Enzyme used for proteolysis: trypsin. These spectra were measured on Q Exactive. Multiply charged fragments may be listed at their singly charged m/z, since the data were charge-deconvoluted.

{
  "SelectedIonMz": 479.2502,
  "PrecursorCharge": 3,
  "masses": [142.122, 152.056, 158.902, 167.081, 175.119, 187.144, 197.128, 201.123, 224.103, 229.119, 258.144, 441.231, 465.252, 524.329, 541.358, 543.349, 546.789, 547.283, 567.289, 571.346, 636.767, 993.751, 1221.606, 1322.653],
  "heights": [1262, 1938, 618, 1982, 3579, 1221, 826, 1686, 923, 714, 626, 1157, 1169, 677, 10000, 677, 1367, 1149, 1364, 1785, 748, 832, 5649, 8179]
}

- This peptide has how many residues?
  Residue count: 11.

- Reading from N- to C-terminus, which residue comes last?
  R, that is, arginine.

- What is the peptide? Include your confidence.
  ITEYLC[+57.0215]DPLRR 99%

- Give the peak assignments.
  y(1) +R (175.119) | y(4) +PLR (541.358) | y(7)(2+) +LC[+57.0215]D (465.252) | y(8)(2+) +Y (546.789) | y(9) +E (1221.606) | y(10) +T (1322.653) | y(4)-NH3 (524.329) | b(2)-H2O (197.128) | a(2) (187.144)